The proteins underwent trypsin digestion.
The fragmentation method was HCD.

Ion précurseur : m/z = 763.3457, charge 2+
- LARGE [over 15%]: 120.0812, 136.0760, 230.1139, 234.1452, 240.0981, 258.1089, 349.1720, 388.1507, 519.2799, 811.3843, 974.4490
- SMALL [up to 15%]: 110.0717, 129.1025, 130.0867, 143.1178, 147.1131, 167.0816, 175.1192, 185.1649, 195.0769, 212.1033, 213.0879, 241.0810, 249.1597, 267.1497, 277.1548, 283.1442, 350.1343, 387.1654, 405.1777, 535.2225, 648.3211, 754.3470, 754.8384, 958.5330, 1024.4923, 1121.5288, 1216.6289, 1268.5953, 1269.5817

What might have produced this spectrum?
  QEFFYYEGIDSK [very strong, 99%]

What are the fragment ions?
- 120.08: imm(F)
- 136.08: imm(Y)
- 234.15: y2
- 811.38: y7
- 519.28: y5
- 388.15: b3-NH3
- 974.45: y8
- 258.11: b2
- 240.10: b2-H2O
- 349.17: y3
- 230.11: a2
- 129.10: y1-H2O
- 648.32: y6
- 147.11: y1
- 405.18: b3
- 130.09: y1-NH3
- 387.17: b3-H2O
- 241.08: b2-NH3
- 754.35: prec-H2O²⁺
- 1268.60: y10
- 350.13: internal YEG
- 754.84: prec-NH3²⁺
- 535.22: b4-NH3

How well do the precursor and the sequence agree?
-0.3 ppm, based on a calculated m/z of 763.3459.

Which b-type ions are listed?
b2 and b3.